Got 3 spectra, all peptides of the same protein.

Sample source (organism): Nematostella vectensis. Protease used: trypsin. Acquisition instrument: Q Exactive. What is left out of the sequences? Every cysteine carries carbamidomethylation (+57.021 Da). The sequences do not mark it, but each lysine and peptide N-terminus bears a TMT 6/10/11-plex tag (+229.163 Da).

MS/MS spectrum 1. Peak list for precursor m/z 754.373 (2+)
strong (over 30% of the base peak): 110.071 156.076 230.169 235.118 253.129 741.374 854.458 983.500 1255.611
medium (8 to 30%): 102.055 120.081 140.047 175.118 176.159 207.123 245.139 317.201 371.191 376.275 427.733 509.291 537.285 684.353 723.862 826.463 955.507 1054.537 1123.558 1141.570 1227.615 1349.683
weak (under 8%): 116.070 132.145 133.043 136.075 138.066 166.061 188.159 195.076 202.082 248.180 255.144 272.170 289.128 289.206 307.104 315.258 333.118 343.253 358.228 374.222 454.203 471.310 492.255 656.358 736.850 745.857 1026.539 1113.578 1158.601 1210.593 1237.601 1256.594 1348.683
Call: SGYFGLEASNPH
Posterior probability: 0.99
Assigned peaks: 102.06: immonium E | 110.07: immonium H | 120.08: immonium F | 136.08: immonium Y | 138.07: y1-H2O | 156.08: y1 | 202.08: SN internal | 230.17: tag ion | 235.12: y2-H2O | 253.13: y2 | 289.21: a1 | 317.20: b1 | 371.19: GLEA internal | 374.22: b2 | 454.20: y4 | 509.29: a3 | 537.29: b3 | 656.36: a4 | 684.35: b4 | 741.37: b5 | 745.86: precursor-NH3^2 | 826.46: a6 | 854.46: b6 | 955.51: a7 | 983.50: b7 | 1026.54: a8 | 1054.54: b8 | 1113.58: a9 | 1123.56: b9-H2O | 1141.57: b9 | 1227.62: a10 | 1237.60: b10-H2O | 1255.61: b10

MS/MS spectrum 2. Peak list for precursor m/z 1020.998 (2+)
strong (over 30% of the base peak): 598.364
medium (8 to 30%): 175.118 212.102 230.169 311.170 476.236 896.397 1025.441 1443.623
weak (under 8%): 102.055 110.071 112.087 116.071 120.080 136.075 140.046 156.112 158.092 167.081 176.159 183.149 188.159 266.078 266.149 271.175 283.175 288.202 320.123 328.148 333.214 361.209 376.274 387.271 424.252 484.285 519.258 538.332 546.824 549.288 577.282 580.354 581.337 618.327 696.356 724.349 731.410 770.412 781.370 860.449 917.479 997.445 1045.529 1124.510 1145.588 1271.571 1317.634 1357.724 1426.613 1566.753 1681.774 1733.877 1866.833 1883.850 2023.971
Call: MN[Deamidated]TFGDEVFGDPNVLR
Posterior probability: 0.99
Assigned peaks: 102.06: immonium E | 112.09: immonium R-NH3 | 120.08: immonium F | 158.09: y1-NH3 | 175.12: y1 | 212.10: PN internal | 230.17: tag ion | 271.18: y2-NH3 | 288.20: y2 | 311.17: PNV internal | 320.12: FGD internal | 333.21: a1 | 361.21: b1 | 387.27: y3 | 424.25: PNVL internal | 476.24: b2 | 484.29: y4-NH3 | 549.29: a3 | 577.28: b3 | 581.34: y5-NH3 | 598.36: y5 | 696.36: a4 | 724.35: b4 | 770.41: y7 | 781.37: b5 | 896.40: b6 | 917.48: y8 | 997.45: a7 | 1025.44: b7 | 1124.51: b8 | 1145.59: y10 | 1271.57: b9 | 1317.63: y12 | 1443.62: b11

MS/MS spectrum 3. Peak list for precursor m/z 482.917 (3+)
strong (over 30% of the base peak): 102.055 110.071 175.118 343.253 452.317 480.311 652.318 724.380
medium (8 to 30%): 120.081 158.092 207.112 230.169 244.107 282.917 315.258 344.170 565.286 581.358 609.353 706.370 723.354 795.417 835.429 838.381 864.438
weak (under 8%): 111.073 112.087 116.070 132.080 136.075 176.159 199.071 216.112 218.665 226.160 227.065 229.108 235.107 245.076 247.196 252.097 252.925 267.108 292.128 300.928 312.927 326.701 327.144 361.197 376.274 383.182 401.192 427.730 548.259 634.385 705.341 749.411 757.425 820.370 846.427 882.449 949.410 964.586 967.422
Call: LHEDASFGWR
Posterior probability: 0.99
Assigned peaks: 102.06: immonium E | 110.07: immonium H | 111.07: immonium H isotope | 112.09: immonium R-NH3 | 120.08: immonium F | 158.09: y1-NH3 | 175.12: y1 | 207.11: SF-CO internal | 216.11: GW-CO internal | 227.07: ED-H2O internal | 230.17: tag ion | 235.11: SF internal | 244.11: GW internal | 245.08: ED internal | 267.11: HE internal | 292.13: SFG internal | 315.26: a1 | 343.25: b1 | 344.17: y2-NH3 | 361.20: y2 | 401.19: y3-NH3 | 452.32: a2 | 480.31: b2 | 548.26: y4-NH3 | 565.29: y4 | 581.36: a3 | 609.35: b3 | 652.32: y5 | 705.34: y6-H2O | 706.37: b4-H2O | 723.35: y6 | 724.38: b4 | 795.42: b5 | 820.37: y7-H2O | 838.38: y7 | 864.44: b6-H2O | 882.45: b6 | 949.41: y8-H2O | 967.42: y8

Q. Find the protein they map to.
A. Laminin subunit gamma-1 (NEMVEDRAFT_v1g119462, A7SIF3).